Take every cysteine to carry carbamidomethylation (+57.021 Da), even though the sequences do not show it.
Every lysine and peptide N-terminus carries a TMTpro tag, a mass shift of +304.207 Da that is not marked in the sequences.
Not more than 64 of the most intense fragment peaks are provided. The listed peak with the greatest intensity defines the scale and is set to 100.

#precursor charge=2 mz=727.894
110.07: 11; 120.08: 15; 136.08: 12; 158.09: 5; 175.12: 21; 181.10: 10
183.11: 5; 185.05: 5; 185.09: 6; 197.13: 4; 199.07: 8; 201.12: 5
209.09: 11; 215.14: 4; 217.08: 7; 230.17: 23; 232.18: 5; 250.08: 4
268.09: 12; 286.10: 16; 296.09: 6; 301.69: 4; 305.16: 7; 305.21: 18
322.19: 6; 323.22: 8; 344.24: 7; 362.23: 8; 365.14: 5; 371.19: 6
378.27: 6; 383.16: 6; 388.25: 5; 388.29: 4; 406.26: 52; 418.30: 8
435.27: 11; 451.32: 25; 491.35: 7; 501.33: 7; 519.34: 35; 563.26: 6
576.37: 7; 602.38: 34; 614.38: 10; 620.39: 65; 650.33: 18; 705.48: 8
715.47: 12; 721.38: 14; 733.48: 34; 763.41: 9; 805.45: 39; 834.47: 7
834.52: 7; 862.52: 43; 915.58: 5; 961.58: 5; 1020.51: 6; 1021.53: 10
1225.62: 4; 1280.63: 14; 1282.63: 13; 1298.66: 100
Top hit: ETDLQELFR, probability 0.99
Molecular formula: C58[13C]7H104N14[15N]2O21
Share of listed intensity explained: 25%
Bonds covered: 6 of 8
Precursor neutral mass: 1453.773 Da
Order not fixed by the main ion series: T2-D3, Q5-E6
Peak labels:
120.08 immonium F
158.09 y(1)-NH3
175.12 y(1)
305.16 y(2)-NH3
305.21 cleaved tag
322.19 y(2)
371.19 internal LQE
406.26 a(1)
435.27 y(3)
650.33 b(3)
763.41 b(4)
805.45 y(6)
1020.51 b(6)
1021.53 y(8)

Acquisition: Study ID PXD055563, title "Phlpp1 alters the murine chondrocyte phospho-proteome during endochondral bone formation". Sample species: Mus musculus. Experimental condition: material: chondrocytes; extract: total protein (unenriched); fraction: 10. The digesting enzyme was trypsin. The mass spectrometer was Orbitrap Fusion Lumos.